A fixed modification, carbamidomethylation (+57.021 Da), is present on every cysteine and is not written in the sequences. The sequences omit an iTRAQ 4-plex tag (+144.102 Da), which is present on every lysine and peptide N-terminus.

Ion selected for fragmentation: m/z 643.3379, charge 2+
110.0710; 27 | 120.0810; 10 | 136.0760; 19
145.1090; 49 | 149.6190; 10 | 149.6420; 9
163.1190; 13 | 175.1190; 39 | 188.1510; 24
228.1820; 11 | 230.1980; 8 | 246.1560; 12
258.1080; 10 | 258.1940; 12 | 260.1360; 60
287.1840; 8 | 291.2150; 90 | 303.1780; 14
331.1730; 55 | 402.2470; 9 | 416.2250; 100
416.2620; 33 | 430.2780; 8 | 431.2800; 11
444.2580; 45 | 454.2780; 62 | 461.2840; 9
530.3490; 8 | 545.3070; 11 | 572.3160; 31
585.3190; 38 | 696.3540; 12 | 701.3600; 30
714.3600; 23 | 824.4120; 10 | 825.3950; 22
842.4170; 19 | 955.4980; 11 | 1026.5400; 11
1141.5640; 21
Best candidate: DALQEMYK
Probability correct: 0.99
Formula: C51[13C]6H92N12[15N]2O17S; Calculated mass: 1284.6628 Da; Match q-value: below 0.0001; Protein: 1-acyl-sn-glycerol-3-phosphate acyltransferase gamma (Agpat3, Q9D517); Organism: Mus musculus; Neutral mass: 1284.661 Da; Order not fixed by the main ion series: none
Ions assigned: [(136.0760, "Y immonium"), (145.1090, "tag ion"), (258.1080, "internal-QE"), (260.1360, "b(1)+"), (291.2150, "y(1)+"), (303.1780, "a(2)+"), (331.1730, "b(2)+"), (416.2620, "a(3)+"), (444.2580, "b(3)+"), (454.2780, "y(2)+"), (572.3160, "b(4)+"), (585.3190, "y(3)+"), (696.3540, "y(4)-H2O+"), (701.3600, "b(5)+"), (714.3600, "y(4)+"), (824.4120, "y(5)-H2O+"), (825.3950, "y(5)-NH3+"), (842.4170, "y(5)+"), (955.4980, "y(6)+"), (1026.5400, "y(7)+")]

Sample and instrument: The biological material was derived from Mus musculus. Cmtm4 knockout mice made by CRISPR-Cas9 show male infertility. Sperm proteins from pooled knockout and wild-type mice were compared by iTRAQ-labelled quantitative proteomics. Recorded for this sample: material: sperm; itraq mix: Cmtm4 knockout and wild type. Protein digestion was performed with trypsin. Instrument for these spectra: Q Exactive.